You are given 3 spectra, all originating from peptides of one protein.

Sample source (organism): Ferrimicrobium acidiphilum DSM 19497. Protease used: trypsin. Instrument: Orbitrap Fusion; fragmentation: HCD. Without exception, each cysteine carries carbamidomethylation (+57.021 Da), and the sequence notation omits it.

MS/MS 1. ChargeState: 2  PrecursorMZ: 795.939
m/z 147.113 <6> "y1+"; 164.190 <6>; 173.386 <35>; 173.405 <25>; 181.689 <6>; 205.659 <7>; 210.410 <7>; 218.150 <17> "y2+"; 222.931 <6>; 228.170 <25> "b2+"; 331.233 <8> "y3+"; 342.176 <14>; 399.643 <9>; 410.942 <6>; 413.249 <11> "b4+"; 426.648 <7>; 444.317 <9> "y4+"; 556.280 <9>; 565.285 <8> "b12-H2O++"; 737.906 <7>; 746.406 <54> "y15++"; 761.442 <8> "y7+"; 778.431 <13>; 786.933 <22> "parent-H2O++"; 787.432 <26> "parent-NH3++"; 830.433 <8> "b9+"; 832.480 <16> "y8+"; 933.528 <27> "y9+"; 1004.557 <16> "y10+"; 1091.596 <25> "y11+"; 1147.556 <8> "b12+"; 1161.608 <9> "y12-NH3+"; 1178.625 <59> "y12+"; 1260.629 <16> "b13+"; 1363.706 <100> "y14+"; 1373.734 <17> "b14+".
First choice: VKGQSSATAESTLLAK (prob. 0.99)

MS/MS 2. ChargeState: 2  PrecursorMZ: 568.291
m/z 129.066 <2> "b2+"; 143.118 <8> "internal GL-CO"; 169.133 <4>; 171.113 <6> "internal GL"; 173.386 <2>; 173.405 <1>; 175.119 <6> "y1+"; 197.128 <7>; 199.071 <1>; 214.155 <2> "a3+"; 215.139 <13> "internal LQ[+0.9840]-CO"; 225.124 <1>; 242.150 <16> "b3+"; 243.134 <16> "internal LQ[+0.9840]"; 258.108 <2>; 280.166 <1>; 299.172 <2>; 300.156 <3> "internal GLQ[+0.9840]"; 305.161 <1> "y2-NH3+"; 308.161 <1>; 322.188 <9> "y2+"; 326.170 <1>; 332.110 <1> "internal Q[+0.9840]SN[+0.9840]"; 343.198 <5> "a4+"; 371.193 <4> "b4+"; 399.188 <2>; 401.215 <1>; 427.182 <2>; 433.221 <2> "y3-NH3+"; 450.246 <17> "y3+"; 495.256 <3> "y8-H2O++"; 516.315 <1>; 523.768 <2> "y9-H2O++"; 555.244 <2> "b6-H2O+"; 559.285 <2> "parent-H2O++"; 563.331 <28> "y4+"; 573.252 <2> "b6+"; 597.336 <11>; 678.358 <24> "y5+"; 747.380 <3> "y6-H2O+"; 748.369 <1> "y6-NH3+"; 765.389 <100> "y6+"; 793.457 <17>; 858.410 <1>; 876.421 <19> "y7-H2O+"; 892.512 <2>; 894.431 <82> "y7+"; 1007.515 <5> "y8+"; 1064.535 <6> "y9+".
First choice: AGLQ[+0.9840]SN[+0.9840]IQFR (prob. 0.99)

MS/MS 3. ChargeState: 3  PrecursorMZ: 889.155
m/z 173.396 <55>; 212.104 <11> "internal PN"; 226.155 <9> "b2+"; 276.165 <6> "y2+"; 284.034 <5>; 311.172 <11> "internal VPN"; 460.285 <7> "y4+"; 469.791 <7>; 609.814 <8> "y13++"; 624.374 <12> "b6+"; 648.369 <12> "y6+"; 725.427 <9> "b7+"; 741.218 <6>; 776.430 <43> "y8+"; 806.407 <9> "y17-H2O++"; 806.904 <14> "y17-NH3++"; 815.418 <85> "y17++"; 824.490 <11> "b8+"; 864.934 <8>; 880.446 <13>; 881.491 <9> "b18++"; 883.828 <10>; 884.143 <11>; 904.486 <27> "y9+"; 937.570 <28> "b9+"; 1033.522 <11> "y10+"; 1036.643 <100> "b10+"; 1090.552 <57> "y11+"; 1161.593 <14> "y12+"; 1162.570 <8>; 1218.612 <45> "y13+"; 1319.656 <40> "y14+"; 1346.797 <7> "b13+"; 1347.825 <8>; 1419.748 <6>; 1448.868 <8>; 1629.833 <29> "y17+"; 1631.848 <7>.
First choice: PKPTVTTVLVPNVTGAGEQGATSALTR (prob. 0.99)

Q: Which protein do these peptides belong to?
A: non-specific serine/threonine protein kinase (pknB1, A0A0D8FTE6).

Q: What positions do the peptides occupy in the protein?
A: PKPTVTTVLVPNVTGAGEQGATSALTR (366-392), AGLQSNIQFR (393-402), VKGQSSATAESTLLAK (444-459).

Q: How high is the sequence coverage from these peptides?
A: They cover 8% of the protein, 53 of its 660 residues.